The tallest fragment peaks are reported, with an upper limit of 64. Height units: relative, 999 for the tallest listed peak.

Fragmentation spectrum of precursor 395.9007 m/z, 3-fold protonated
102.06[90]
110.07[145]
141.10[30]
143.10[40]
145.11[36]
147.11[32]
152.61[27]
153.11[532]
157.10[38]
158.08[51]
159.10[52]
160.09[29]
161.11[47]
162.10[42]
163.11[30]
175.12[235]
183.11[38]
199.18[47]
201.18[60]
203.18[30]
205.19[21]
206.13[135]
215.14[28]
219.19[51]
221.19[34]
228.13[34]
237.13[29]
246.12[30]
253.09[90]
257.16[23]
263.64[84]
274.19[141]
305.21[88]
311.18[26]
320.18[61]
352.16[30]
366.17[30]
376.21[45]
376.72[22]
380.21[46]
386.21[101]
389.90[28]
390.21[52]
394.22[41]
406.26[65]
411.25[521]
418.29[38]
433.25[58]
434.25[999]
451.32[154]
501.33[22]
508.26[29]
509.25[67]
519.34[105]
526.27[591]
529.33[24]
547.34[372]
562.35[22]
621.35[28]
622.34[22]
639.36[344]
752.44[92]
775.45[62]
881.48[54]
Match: (itraq8)-ELLDHVR - confident, 99%
Formula: C45[13C]7H88N15[15N]O15
Calculated monoisotopic mass: 1184.6820 Da
Mass error: -1.5 ppm
Matched intensity: 69%
Cleavages seen: 6 of 6
From protein: ethanolamine kinase (PTTT1_LOCUS41744, A0A8J9X6U1)
Position in protein: 442-448
Fragment annotation:
imm E 102.06
imm H 110.07
y_1+ 175.12
y_3++ 206.13
int(HV) 237.13
int(DH) 253.09
y_2-NH3+ 257.16
y_4++ 263.64
y_2+ 274.19
y_5-H2O++ 311.18
y_5++ 320.18
int(DHV) 352.16
int(LDH) 366.17
y_6++ 376.72
prec-H2O+++ 389.90
y_3-NH3+ 394.22
a_1+ 406.26
y_3+ 411.25
b_1+ 434.25
y_4-H2O+ 508.26
y_4-NH3+ 509.25
a_2+ 519.34
y_4+ 526.27
b_2-H2O+ 529.33
b_2+ 547.34
y_5-H2O+ 621.35
y_5+ 639.36
y_6+ 752.44
b_4+ 775.45

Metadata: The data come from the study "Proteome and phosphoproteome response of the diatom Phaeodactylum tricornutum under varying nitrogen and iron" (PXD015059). The sample is from Phaeodactylum tricornutum. Conditions of this sample: material: cells. The digest was prepared with trypsin. The spectra were recorded on LTQ Orbitrap Velos.